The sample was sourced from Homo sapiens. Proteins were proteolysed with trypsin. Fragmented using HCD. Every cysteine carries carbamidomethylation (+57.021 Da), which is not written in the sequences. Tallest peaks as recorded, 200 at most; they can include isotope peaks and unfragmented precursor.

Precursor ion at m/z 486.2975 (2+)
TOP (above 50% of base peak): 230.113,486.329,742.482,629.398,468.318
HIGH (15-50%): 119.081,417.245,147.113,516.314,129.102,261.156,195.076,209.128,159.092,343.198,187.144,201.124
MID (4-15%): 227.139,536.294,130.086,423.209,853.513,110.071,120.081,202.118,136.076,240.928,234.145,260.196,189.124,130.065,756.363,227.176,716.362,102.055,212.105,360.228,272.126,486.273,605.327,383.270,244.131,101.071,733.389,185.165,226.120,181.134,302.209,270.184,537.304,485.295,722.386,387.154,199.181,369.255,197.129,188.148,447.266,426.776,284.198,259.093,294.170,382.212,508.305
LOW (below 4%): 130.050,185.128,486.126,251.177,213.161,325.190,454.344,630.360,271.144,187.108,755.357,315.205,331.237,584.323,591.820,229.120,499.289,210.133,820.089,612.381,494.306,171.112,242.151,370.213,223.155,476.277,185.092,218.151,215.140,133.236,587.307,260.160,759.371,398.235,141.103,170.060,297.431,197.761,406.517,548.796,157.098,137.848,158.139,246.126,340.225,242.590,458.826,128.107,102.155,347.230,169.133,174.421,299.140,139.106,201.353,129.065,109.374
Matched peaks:
101.071: imm. Q
129.102: y1-H2O
130.086: y1-NH3
147.113: y1
157.098: VG internal
185.165: LV-CO internal
199.181: IL-CO internal
202.118: a2
209.128: y4++
212.105: b2-H2O
213.161: LV internal
227.176: IL internal
230.113: b2
242.151: QI internal
244.131: y2-NH3
261.156: y2
270.184: LVG internal
315.205: y6++
325.190: b3-H2O
343.198: b3
360.228: y3
417.245: y4
499.289: y5-NH3
516.314: y5
629.398: y6
742.482: y7
853.513: y8-NH3
Proposed sequence: TQILVGVNK
Confidence: confident
Monoisotopic mass: 970.5811 Da
Cleavages seen: 7 of 8
Protein's organism: Homo sapiens
Neutral mass: 970.580 Da
Stretches of unproven order: T1-Q2